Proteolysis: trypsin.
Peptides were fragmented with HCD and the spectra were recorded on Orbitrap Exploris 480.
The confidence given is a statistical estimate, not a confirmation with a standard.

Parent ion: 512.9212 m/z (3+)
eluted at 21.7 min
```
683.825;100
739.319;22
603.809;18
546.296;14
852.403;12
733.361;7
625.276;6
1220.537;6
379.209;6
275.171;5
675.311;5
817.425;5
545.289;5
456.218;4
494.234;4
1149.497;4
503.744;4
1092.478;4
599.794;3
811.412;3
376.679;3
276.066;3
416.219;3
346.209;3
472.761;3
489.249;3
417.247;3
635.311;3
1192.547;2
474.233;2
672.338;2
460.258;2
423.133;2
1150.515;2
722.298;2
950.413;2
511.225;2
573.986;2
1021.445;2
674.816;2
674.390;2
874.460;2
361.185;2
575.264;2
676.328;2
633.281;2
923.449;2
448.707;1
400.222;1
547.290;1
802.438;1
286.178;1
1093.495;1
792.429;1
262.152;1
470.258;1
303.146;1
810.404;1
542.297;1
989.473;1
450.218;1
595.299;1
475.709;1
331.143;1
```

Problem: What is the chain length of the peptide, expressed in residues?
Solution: 14 residues long.

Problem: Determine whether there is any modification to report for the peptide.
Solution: Yes, specifically carbamidomethylation on C3.

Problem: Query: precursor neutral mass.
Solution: A neutral mass of 1535.742 Da follows from (m/z − 1.00728) × 3.

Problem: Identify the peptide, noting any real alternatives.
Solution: AVC(cam)DFIREEAAGAK
Probability correct: 0.99
Runners-up: none close

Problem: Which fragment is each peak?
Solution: 275.171 -> y3 | 346.209 -> y4 | 417.247 -> y5 | 416.219 -> y8(2+) | 472.761 -> y9(2+) | 603.809 -> y11(2+) | 683.825 -> y12(2+) | 456.218 -> y12(3+) | 733.361 -> y13(2+) | 331.143 -> b3 | 400.222 -> y5-17 | 595.299 -> y11-17(2+) | 674.816 -> y12-18(2+) | 675.311 -> y12-17(2+) | 303.146 -> a3 | 276.066 -> int(C(cam)D) | 423.133 -> int(C(cam)DF)